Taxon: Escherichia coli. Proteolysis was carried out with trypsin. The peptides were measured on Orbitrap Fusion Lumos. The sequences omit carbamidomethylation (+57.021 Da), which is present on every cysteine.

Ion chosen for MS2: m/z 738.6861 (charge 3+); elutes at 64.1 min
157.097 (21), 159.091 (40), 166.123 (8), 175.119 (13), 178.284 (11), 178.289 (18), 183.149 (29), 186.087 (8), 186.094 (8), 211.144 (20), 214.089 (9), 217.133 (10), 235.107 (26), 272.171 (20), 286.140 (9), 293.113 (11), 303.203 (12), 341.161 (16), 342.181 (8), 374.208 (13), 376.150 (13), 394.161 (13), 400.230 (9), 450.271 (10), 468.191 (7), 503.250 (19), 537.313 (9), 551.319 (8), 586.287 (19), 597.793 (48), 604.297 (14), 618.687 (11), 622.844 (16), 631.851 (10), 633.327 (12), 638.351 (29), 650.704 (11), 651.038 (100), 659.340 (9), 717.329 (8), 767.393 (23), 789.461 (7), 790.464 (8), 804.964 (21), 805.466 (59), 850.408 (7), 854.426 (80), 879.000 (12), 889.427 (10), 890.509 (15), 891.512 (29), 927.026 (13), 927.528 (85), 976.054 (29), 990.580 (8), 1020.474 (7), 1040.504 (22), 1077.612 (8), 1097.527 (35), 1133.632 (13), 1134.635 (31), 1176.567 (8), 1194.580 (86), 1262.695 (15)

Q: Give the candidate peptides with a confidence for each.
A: GVEPIYETMPGWSESTFGVK
Estimated probability: 99%

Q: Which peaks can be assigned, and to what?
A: 157.10 b2; 159.09 imm W; 286.14 b3; 303.20 y3; 341.16 internal-PGW; 374.21 internal-PIY; 376.15 internal-YET-18; 394.16 internal-YET; 450.27 y4; 503.25 internal-EPIY; 551.32 y5; 597.79 y11^2; 604.30 internal-PIYET; 638.35 y6; 659.34 b6; 767.39 y7; 854.43 y8; 889.43 b8; 1020.47 b9; 1040.50 y9; 1097.53 y10; 1176.57 y11-18; 1194.58 y11